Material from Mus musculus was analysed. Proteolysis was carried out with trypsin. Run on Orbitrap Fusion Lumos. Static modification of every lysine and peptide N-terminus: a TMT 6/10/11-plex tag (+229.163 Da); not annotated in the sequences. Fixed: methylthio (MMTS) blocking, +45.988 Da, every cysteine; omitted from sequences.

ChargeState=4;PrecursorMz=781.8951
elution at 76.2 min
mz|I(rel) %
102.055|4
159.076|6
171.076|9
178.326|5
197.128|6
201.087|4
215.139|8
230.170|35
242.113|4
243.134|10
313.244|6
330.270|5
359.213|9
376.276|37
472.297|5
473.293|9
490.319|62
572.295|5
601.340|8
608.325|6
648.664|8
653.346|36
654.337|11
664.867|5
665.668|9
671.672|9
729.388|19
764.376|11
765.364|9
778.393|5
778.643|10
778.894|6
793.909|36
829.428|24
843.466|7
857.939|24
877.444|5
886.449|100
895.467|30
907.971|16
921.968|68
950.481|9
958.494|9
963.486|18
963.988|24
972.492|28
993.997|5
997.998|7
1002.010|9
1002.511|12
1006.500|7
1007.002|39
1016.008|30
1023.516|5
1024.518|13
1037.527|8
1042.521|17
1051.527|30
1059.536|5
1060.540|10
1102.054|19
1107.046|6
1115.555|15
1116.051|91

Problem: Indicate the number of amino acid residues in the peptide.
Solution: Residue count: 24.

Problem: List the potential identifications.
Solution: ELEEISERLEEAGGATSAQIEM[Dioxidation]NK
Chance of being right: 0.90
Other candidates: -

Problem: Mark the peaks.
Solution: y1 376.276, y2 490.319, y3 653.346, b1 359.213, b2 472.297, b3 601.340, b5 843.466, b7 1059.536, b8(2+) 608.325, b9(2+) 664.867, b10(2+) 729.388, b11(2+) 793.909, b12(2+) 829.428, b13(2+) 857.939, b14(2+) 886.449, b15(2+) 921.968, b16(2+) 972.492, b17(2+) 1016.008, b18(2+) 1051.527, b19(2+) 1115.555, y2-NH3 473.293, y4-H2O 764.376, y4-NH3 765.364, y6-NH3 1006.500, y17-H2O(2+) 1024.518, b14-H2O(2+) 877.444, b16-H2O(2+) 963.486, b17-H2O(2+) 1007.002, b18-H2O(2+) 1042.521, b19-NH3(2+) 1107.046, SA internal 159.076, EA internal 201.087, LE-CO internal 215.139, LE internal 243.134, imm. E 102.055, intact tag 230.170, b16-H2O(2+) isotope 963.988

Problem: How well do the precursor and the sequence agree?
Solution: Since the calculated m/z is 781.8985, the error works out to -4.3 ppm.

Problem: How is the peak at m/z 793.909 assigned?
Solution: m/z 793.909 is identified as b11(2+), representing the first 11 residues (ELEEISERLEE), charge 2+.

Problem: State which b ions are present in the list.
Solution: b1, b2, b3, b5, b7, b8, b9, b10, b11, b12, b13, b14, b15, b16, b17, b18 and b19.